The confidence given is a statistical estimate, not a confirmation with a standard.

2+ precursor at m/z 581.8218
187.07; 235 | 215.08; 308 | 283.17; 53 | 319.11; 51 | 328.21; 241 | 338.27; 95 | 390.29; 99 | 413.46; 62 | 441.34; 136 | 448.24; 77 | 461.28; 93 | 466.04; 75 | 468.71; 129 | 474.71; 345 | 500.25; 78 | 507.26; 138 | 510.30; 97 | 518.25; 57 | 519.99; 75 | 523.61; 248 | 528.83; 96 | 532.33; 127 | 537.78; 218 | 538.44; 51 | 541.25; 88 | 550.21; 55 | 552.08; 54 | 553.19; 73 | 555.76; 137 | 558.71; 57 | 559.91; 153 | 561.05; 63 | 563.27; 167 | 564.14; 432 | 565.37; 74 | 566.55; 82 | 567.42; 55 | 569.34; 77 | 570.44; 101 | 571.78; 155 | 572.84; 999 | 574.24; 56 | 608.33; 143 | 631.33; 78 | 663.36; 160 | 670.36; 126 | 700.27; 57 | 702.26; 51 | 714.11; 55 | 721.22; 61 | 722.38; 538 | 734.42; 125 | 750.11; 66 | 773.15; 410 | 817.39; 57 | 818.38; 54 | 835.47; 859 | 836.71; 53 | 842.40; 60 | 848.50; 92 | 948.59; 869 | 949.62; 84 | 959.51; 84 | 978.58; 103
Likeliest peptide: TLIINTSTN[Deamidated]GK
Match probability: 75%
Lower-ranked matches: TIIINTSTN[Deamidated]GK - 20%
Measured neutral mass: 1161.629 Da
Ions assigned, assuming the first:
* 187.07 = y2-NH3 or a2
* 215.08 = b2
* 319.11 = y3
* 328.21 = b3
* 413.46 = a4
* 441.34 = b4
* 474.71 = y9^2
* 507.26 = y5
* 538.44 = b5-NH3
* 572.84 = parent-H2O^2
* 608.33 = y6
* 722.38 = y7
* 817.39 = y8-H2O
* 835.47 = y8
* 948.59 = y9
* 949.62 = y9 isotope
* 959.51 = b9

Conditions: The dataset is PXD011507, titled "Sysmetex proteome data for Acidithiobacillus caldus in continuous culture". Source species: Acidithiobacillus caldus. Acetone-precipitated proteins dissolved in urea/thiourea, reduced with DTT, alkylated with iodoacetamide, digested with LysC then trypsin, desalted on STAGE tips; nano-LC with a 180 min gradient, Orbitrap MS/MS, positive mode, data-dependent acquisition. Cleavage enzyme: trypsin. For these measurements the instrument was LTQ Orbitrap Elite and fragmentation was done by CID. The fragment scans are low resolution (about ±0.5 m/z).